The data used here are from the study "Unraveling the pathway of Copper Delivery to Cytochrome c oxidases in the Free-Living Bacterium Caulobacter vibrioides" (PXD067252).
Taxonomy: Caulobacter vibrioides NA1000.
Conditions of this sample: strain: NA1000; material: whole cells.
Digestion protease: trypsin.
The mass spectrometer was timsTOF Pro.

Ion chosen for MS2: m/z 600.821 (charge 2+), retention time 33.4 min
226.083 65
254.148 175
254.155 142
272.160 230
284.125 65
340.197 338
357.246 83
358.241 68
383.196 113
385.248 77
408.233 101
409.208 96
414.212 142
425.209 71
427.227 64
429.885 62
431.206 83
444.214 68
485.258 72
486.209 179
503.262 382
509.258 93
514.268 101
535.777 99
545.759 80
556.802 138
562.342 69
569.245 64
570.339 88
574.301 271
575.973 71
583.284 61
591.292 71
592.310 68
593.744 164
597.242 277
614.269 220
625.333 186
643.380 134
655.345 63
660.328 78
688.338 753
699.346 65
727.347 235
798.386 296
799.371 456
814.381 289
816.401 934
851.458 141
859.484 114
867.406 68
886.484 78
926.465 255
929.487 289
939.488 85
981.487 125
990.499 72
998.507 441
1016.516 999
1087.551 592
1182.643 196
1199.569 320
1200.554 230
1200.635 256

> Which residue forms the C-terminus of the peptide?
A = alanine.

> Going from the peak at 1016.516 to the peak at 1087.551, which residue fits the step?
They sit 71.035 apart, and that matches alanine (A) (residue mass 71.037).

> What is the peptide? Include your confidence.
IASIQNAYHLA - 99%

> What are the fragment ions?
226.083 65 ?
254.148 175 b3-18
254.155 142 ?
272.160 230 b3
284.125 65 ?
340.197 338 y3
357.246 83 ?
358.241 68 ?
383.196 113 ?
385.248 77 b4
408.233 101 ?
409.208 96 ?
414.212 142 int YHL
425.209 71 ?
427.227 64 int IQNA
429.885 62 ?
431.206 83 ?
444.214 68 ?
485.258 72 ?
486.209 179 int NAYH
503.262 382 y4
509.258 93 ?
514.268 101 ?
535.777 99 y10-17^2
545.759 80 ?
556.802 138 ?
562.342 69 ?
569.245 64 ?
570.339 88 ?
574.301 271 y5
575.973 71 ?
583.284 61 ?
591.292 71 ?
592.310 68 precursor-17^2
593.744 164 ?
597.242 277 ?
614.269 220 ?
625.333 186 ?
643.380 134 ?
655.345 63 ?
660.328 78 ?
688.338 753 y6
699.346 65 ?
727.347 235 ?
798.386 296 ?
799.371 456 y7-17
814.381 289 ?
816.401 934 y7
851.458 141 ?
859.484 114 ?
867.406 68 ?
886.484 78 ?
926.465 255 ?
929.487 289 y8
939.488 85 ?
981.487 125 b9-17
990.499 72 ?
998.507 441 b9
1016.516 999 y9
1087.551 592 y10
1182.643 196 ?
1199.569 320 ?
1200.554 230 ?
1200.635 256 precursor

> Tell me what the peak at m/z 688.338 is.
The peak at m/z 688.338 belongs to y6, i.e. the last 6 residues (NAYHLA), charge 1+.